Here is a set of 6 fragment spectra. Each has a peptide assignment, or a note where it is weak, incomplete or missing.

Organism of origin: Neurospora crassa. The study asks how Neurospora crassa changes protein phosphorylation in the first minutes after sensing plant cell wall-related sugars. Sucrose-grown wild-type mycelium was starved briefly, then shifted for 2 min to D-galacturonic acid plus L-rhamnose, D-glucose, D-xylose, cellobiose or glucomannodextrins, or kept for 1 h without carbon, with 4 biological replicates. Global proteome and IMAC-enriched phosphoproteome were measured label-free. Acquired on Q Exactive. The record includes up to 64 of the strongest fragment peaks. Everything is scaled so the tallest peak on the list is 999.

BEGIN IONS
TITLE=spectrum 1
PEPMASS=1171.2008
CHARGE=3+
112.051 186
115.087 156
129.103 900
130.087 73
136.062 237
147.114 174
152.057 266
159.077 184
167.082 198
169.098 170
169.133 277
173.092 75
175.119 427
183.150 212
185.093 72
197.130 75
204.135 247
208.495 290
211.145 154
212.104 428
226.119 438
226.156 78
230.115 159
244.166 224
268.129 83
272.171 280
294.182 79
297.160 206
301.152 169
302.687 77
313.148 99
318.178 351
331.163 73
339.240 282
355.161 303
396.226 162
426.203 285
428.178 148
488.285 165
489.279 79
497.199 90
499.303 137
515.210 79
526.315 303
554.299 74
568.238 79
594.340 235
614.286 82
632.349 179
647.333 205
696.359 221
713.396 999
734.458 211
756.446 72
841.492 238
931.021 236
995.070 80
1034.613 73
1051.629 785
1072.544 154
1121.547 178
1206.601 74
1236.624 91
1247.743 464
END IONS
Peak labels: no assignments
Proposed sequence: no confident match

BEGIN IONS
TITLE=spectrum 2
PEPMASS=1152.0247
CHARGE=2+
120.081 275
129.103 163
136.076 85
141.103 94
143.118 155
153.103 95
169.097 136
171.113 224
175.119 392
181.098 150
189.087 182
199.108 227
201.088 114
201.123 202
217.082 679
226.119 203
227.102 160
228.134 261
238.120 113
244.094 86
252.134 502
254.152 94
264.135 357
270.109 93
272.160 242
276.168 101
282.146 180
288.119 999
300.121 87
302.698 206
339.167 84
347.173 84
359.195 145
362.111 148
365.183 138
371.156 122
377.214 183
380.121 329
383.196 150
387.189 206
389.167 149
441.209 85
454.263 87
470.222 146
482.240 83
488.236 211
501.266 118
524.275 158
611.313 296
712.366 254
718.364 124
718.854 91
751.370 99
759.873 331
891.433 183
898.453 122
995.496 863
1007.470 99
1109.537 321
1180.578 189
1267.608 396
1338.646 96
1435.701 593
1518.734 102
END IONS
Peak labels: no assignments
Proposed sequence: unassigned

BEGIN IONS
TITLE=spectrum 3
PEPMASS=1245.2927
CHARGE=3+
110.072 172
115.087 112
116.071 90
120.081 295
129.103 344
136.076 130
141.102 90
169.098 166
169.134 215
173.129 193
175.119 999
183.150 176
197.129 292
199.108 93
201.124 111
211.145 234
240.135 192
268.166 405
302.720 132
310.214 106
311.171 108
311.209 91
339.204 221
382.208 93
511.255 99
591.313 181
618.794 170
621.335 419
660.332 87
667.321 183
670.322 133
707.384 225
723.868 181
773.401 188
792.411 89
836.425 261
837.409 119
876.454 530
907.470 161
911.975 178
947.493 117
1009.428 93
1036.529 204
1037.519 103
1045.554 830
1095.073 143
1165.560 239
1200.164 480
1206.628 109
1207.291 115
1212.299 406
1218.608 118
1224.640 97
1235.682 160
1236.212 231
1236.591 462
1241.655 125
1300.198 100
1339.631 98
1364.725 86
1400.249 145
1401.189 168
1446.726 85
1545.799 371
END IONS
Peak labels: no assignments
Proposed sequence: no reliable match

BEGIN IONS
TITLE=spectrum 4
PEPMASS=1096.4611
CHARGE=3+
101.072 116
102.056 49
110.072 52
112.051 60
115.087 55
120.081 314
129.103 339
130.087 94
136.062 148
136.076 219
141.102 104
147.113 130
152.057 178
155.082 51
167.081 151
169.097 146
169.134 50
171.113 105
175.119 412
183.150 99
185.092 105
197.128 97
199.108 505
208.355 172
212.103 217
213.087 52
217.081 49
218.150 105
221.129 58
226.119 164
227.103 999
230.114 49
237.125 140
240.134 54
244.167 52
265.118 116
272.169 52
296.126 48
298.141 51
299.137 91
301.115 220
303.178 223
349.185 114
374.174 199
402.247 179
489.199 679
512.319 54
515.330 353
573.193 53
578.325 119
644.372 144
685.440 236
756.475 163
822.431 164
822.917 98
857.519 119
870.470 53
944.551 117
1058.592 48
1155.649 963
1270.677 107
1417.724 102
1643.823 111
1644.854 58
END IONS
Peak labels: no assignments
Proposed sequence: unassigned

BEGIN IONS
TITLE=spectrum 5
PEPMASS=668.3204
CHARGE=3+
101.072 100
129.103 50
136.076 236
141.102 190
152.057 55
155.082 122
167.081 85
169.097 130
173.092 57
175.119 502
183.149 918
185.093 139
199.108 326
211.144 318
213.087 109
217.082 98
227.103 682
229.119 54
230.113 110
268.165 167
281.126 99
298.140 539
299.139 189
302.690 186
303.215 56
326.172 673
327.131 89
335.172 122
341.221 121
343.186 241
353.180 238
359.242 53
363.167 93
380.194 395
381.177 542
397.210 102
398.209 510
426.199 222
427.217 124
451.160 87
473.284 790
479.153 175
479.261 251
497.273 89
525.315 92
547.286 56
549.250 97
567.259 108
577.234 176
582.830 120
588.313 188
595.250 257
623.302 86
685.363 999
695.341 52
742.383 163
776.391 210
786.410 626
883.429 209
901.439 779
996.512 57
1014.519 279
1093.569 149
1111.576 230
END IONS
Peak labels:
685.363 y6
183.149 int. PL-CO
473.284 y4
901.439 y8
227.103 int. PE
326.172 int. VPE
786.410 y7
298.140 int. PEA
398.209 b4-H3PO4
175.119 y1
199.108 int. TP
211.144 int. PL
1014.519 y9
595.250 b5
343.186 y6^2+
1111.576 y10
883.429 y8-H2O
141.102 int. AP-CO
299.139 b3-H3PO4
588.313 y5
577.234 b5-H2O
479.153 b4-NH3
1093.569 y10-H2O
169.097 int. AP
427.217 int. PLDT
230.113 b2
213.087 b2-NH3
567.259 a5
397.210 int. VPEA
101.072 a1
217.082 int. DT
327.131 int. PDN
497.273 b5-H3PO4
623.302 int. PEAPLD
996.512 y9-H2O
547.286 y10-H2O^2+
229.119 int. LD
359.242 y3
Proposed sequence: QTS(+79.97)VVPEAPLDTPDNALR
Chance of being right: 95%
PTMs: phosphorylation on S3
Elemental formula: C82H136N23O33P
Stretches of unproven order: Q1-T2, S3-V5, P6-A8, A16-L17

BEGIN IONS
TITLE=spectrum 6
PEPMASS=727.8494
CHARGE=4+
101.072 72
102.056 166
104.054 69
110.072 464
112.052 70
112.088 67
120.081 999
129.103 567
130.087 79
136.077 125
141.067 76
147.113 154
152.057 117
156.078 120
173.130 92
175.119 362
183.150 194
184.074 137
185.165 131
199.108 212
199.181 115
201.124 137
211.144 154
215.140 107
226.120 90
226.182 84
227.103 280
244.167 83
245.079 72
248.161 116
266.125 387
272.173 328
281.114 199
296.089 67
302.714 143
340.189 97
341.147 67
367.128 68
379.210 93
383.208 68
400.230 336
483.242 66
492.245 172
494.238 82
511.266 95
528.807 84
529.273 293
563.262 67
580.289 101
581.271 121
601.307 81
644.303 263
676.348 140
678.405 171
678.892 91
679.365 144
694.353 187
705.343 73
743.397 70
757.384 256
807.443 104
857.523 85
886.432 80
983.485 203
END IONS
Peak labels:
110.072 immonium H
266.125 b3
175.119 y1
400.230 y3
529.273 y4
644.303 y5
757.384 y6
983.485 y8
694.353 b7
492.245 y8^2+
102.056 immonium E
676.348 b7-H2O
581.271 b6
807.443 b8
340.189 int. PEI
511.266 y4-H2O
379.210 b4
494.238 b5
886.432 y7
101.072 a2
743.397 b15-H3PO4^2+
383.208 y3-NH3
563.262 b6-H2O
112.088 immonium R-NH3
341.147 int. PEN
483.242 y8-H2O^2+
Proposed sequence: AGHIDSIIVGERPGT(+79.97)PENPEIDEPQR selected as M+2
Chance of being right: 98%
PTMs: phosphorylation on T15
Elemental formula: C120H193N36O46P
Stretches of unproven order: A1-H3, V9-N18, P24-Q25